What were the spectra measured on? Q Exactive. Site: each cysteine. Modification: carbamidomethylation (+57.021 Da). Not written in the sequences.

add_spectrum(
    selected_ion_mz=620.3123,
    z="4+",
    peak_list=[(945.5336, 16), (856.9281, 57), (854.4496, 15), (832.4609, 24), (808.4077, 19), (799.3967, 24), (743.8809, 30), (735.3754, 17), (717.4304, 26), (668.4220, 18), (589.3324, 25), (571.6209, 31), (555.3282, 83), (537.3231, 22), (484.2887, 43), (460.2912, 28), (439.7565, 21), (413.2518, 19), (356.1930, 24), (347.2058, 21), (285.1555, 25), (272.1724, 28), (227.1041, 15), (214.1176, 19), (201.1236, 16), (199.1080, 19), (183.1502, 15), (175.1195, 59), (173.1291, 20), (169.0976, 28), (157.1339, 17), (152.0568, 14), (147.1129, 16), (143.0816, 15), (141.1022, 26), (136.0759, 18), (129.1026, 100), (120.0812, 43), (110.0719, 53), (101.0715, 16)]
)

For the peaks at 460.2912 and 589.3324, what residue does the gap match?
They sit 129.0412 apart, and that matches glutamate (E) (residue mass 129.0426).

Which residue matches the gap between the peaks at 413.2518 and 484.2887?
Here the gap is 71.0369, a match for alanine (A) with its residue mass of 71.0371.

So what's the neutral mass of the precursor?
It is 2477.220 Da, since (m/z − 1.00728) × 4 gives that value.

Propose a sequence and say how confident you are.
KAAAAAALPES[+79.9663]NDDKLDKEIATR
Match confidence: near certain, 99%
Other possibilities: -

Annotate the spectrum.
ion	m/z
b7	555.3282
y1	175.1195
y15-H3PO4^2	856.9281
b6	484.2887
y13-H3PO4^2	743.8809
y4	460.2912
y6	717.4304
internal-AAAA	285.1555
y5	589.3324
y7	832.4609
y9^2	537.3231
y3	347.2058
internal-AAA	214.1176
internal-PE-CO	199.1080
b5	413.2518
y14-H3PO4^2	808.4077
b8	668.4220
y8	945.5336
internal-AA	143.0816
internal-PE	227.1041

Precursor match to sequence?
The computed m/z is 620.3114; the error is therefore +1.5 ppm.

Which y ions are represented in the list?
y1, y3, y4, y5, y6, y7, y8 and y9.